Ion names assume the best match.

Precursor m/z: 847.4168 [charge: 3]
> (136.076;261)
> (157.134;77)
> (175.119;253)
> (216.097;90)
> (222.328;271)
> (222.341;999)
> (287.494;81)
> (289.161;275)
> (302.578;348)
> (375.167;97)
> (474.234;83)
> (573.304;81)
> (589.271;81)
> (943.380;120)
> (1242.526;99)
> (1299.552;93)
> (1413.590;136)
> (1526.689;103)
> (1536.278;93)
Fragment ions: 175.119 [y1], 289.161 [y2], 589.271 [y5], 943.380 [y8], 1242.526 [y11], 1299.552 [y12], 1413.590 [y13], 1526.689 [y14], 474.234 [b5], 573.304 [b6], 216.097 [internal-TN], 375.167 [internal-PGYG], 136.076 [imm(Y)]
Match: VPGYGVITNIINGGLEC(cam)GHGQDNR - 90%
PTMs: carbamidomethylation on C17
Formula: C107H170N34O36S
Monoisotopic mass: 2539.2238 Da
Cleavages seen: 10 of 23
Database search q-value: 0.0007
Protein's organism: Cajanus cajan
Precursor neutral mass: 2539.229 Da

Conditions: The sample was obtained from Cajanus cajan. Recorded for this sample: material: leaf. Digestion was done with trypsin. Run on Q Exactive HF.